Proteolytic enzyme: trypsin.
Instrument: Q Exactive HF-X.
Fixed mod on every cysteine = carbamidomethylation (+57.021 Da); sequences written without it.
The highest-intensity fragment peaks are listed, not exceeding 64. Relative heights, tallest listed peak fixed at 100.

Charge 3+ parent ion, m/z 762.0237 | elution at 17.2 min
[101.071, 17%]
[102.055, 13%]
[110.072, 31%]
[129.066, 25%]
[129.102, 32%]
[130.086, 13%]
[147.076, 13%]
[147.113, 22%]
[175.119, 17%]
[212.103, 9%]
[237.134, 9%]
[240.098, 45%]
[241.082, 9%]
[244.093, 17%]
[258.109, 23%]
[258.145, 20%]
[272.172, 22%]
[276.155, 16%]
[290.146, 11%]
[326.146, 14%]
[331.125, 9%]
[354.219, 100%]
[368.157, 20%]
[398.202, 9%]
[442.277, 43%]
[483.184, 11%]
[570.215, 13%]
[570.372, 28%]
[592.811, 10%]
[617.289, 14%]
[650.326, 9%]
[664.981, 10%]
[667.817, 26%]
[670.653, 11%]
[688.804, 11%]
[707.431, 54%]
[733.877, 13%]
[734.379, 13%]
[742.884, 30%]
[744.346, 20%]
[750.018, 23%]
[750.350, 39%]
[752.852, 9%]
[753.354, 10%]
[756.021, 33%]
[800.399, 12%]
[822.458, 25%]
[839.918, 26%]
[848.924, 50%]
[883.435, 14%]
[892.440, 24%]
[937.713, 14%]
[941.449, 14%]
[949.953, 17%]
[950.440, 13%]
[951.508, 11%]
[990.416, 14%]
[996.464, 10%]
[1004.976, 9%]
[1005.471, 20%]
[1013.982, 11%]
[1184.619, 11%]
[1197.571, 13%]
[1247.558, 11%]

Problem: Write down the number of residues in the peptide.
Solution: Length: 20 residues.

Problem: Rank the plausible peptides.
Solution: EQQDSPDGKDSFQDHKGLPR
Conf.: very high, 99%
Other possibilities: none

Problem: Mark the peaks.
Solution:
354.219  y6 2+
707.431  y6
848.924  y15 2+
240.098  b2-H2O
442.277  y4
756.021  prec-H2O 3+
110.072  imm H
742.884  y13 2+
570.372  y5
839.918  y15-H2O 2+
822.458  y7
892.440  y16 2+
258.109  b2
272.172  y2
368.157  b3-H2O
1005.471  y18-NH3 2+
175.119  y1
949.953  y17 2+
244.093  internal-QD
101.071  imm Q
941.449  y17-NH3 2+
883.435  y16-H2O 2+
734.379  y13-H2O 2+ M+1
570.215  b5-H2O
733.877  y13-H2O 2+
102.055  a1
800.399  y14 2+
483.184  b4-H2O
1184.619  y10
1013.982  y18 2+
592.811  y10 2+
650.326  y11 2+
398.202  internal-PDGK
331.125  internal-QDS
1004.976  y18-H2O 2+
241.082  b2-NH3

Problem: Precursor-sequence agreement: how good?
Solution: m/z (calc) = 762.0245; error = -1.0 ppm.